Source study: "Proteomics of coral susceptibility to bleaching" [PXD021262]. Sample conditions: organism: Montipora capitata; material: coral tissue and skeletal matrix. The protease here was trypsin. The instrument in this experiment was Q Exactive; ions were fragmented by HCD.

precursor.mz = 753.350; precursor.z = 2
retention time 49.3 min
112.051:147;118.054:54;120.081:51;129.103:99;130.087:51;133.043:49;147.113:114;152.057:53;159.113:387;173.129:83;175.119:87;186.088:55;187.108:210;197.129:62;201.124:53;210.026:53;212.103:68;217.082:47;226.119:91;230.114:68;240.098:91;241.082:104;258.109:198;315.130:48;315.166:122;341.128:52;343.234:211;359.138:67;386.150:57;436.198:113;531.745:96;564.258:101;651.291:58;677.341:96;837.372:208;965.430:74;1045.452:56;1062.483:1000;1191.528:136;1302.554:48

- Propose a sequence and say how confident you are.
  SVQEPQC[Carbamidomethyl]LQTC[Carbamidomethyl]R
Estimated confidence: 99%

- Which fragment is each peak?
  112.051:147 [none];118.054:54 [none];120.081:51 [none];129.103:99 [none];130.087:51 [none];133.043:49 [imm. C(cam)];147.113:114 [none];152.057:53 [none];159.113:387 [a2];173.129:83 [none];175.119:87 [y1];186.088:55 [none];187.108:210 [b2];197.129:62 [none];201.124:53 [none];210.026:53 [none];212.103:68 [internal-QT-H2O];217.082:47 [none];226.119:91 [internal-PQ];230.114:68 [internal-QT];240.098:91 [internal-QE-H2O];241.082:104 [none];258.109:198 [internal-QE];315.130:48 [none];315.166:122 [b3];341.128:52 [none];343.234:211 [none];359.138:67 [none];386.150:57 [internal-PQC[Carbamidomethyl]];436.198:113 [y3];531.745:96 [y8(2+)];564.258:101 [y4];651.291:58 [y10-H2O(2+)];677.341:96 [y5];837.372:208 [y6];965.430:74 [y7];1045.452:56 [y8-NH3];1062.483:1000 [y8];1191.528:136 [y9];1302.554:48 [y10-NH3]

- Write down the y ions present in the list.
  y1, y3, y4, y5, y6, y7, y8 and y9.

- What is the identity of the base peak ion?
  The peak at m/z 1062.483 is assigned to y8, which represents the last 8 residues (PQCLQTCR), charge 1+.

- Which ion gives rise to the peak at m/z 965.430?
  m/z 965.430 is labelled y7, which refers to the last 7 residues (QCLQTCR), charge 1+.

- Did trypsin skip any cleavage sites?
  No missed cleavages.